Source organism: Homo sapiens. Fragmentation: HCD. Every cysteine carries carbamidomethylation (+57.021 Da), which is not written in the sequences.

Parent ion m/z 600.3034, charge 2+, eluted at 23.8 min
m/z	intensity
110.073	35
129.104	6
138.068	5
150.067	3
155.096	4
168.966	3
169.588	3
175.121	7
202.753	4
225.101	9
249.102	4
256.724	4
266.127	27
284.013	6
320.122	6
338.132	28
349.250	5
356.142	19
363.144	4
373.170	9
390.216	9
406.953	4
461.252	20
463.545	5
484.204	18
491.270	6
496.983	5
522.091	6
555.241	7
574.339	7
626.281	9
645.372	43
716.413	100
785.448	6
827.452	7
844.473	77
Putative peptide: MSHQAAIASQR (firm)
Elemental formula: C48H82N18O16S; Error: +3.8 ppm; Share of listed intensity explained: 82%; Precursor neutral mass: 1198.592 Da; Stretches of unproven order: M1-S2, S9-Q10
Peak annotations:
110.073	35	imm(H)
129.104	6	unknown
138.068	5	unknown
150.067	3	unknown
155.096	4	unknown
168.966	3	unknown
169.588	3	unknown
175.121	7	y1
202.753	4	unknown
225.101	9	internal SH
249.102	4	unknown
256.724	4	unknown
266.127	27	internal HQ
284.013	6	unknown
320.122	6	unknown
338.132	28	b3-H2O
349.250	5	unknown
356.142	19	b3
363.144	4	unknown
373.170	9	unknown
390.216	9	y3
406.953	4	unknown
461.252	20	y4
463.545	5	unknown
484.204	18	b4
491.270	6	y9²⁺
496.983	5	unknown
522.091	6	unknown
555.241	7	b5
574.339	7	y5
626.281	9	b6
645.372	43	y6
716.413	100	y7
785.448	6	unknown
827.452	7	y8-NH3
844.473	77	y8